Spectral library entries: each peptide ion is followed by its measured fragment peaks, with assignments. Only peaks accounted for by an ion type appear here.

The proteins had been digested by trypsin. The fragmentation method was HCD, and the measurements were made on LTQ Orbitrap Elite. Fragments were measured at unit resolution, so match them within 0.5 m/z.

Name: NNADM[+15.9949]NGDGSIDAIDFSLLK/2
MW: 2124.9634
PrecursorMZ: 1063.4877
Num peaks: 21
212.16 106 b2-NH3
229.11 287 b2
260.16 185 y2
300.17 233 b3
373.24 155 y3
415.14 183 b4
460.28 291 y4
607.34 278 y5
722.41 252 y6
733.31 114 b7
835.50 109 y7
906.56 280 y8
1021.66 273 y9
1022.52 114 y9 isotope
1054.57 999 parent-H2O²⁺
1134.64 266 y10
1221.83 242 y11
1278.74 132 y12
1393.78 245 y13
1450.86 218 y14
1564.84 204 y15
Confidence: secure

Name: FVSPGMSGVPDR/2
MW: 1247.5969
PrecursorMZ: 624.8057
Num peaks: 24
157.09 72 y1-H2O
175.07 119 y1
219.15 536 a2
247.11 355 b2
334.21 190 b3
369.12 123 y3-H2O
387.25 226 y3
458.33 999 y9²⁺
486.42 52 y4
492.91 118 y10-H2O²⁺
501.89 828 y10²⁺
543.30 145 y5
544.34 39 y5 isotope
630.35 334 y6
631.30 109 y6 isotope
761.37 89 y7
762.47 35 y7 isotope
818.44 253 y8
819.36 94 y8 isotope
915.49 534 y9
916.48 193 y9 isotope
984.49 32 y10-H2O
1002.58 601 y10
1003.54 187 y10 isotope
Confidence: secure

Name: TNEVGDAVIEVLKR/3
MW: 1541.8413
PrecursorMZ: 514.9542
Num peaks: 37
175.14 124 y1
188.12 51 a2
198.12 55 b2-H2O
199.08 129 b2-NH3
216.12 390 b2
303.21 68 y2
317.21 27 a3
327.19 49 b3-H2O
328.14 165 b3-NH3
345.11 218 b3
379.41 167 y6²⁺
399.23 290 y3-NH3
400.27 67 y3-NH3 isotope
416.30 142 y3
417.34 28 y3 isotope
427.22 49 b4-NH3
428.97 136 y7²⁺
444.25 43 b4
464.36 173 y8²⁺
509.21 91 parent-H2O³⁺
522.04 128 y9²⁺
550.38 999 y10²⁺
600.08 597 y11²⁺
644.47 446 y5
645.43 117 y5 isotope
655.56 282 y12-H2O²⁺
664.59 471 y12²⁺
721.62 114 y13²⁺
757.52 641 y6
758.51 228 y6 isotope
856.65 181 y7
857.63 63 y7 isotope
927.67 76 y8
928.55 32 y8 isotope
1042.68 44 y9
1099.70 164 y10
1100.70 97 y10 isotope
Confidence: secure

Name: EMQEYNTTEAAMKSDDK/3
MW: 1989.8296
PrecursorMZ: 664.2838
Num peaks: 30
233.13 431 a2
243.07 272 b2-H2O
261.08 105 b2
262.14 391 y2
371.15 553 b3-H2O
372.05 82 b3-H2O isotope
389.19 149 b3
433.16 137 y8²⁺
446.13 66 y4-H2O
464.21 227 y4
465.29 66 y4 isotope
497.85 109 y9²⁺
500.23 219 b4-H2O
501.09 98 b4-H2O isotope
518.13 125 b4
548.29 180 y10²⁺
574.24 75 y5-H2O
599.00 256 y11²⁺
656.01 691 y12²⁺
723.35 156 y6
724.37 65 y6 isotope
737.56 999 y13²⁺
802.03 853 y14²⁺
865.62 499 b15²⁺
994.50 237 y9
995.46 86 y9 isotope
1095.57 247 y10
1096.64 64 y10 isotope
1196.62 130 y11
1197.53 75 b10
Confidence: secure